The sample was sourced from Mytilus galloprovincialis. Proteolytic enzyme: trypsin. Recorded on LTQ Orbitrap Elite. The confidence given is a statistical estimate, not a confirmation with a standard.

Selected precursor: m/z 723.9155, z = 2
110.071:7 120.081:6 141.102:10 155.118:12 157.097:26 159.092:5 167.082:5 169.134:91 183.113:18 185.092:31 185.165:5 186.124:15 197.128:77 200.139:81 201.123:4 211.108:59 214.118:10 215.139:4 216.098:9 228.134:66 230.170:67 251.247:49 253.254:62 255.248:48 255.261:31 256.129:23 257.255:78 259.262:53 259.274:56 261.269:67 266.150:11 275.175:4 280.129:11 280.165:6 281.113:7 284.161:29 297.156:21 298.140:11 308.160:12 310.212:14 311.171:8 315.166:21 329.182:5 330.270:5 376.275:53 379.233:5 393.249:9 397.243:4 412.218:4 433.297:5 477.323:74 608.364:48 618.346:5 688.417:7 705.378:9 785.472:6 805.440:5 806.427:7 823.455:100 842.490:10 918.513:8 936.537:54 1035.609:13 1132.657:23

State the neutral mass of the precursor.
Using (m/z − 1.00728) × 2, the mass is 1445.816 Da.

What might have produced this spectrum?
1. NLSPVLTNMTK[+229.1629] (confidence 0.99)

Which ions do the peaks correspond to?
y1 (376.275) | y2 (477.323) | y3 (608.364) | y5 (823.455) | y6 (936.537) | y7 (1035.609) | y8 (1132.657) | b2 (228.134) | b3 (315.166) | b4 (412.218) | y4-NH3 (705.378) | y5-H2O (805.440) | y5-NH3 (806.427) | b2-NH3 (211.108) | b3-H2O (297.156) | b3-NH3 (298.140) | a2 (200.139) | internal-SPV-H2O (266.150) | internal-SPV (284.161) | internal-PVL (310.212) | internal-LTN-H2O (311.171) | internal-LTN (329.182) | internal-LSPV (397.243) | tag ion (230.170)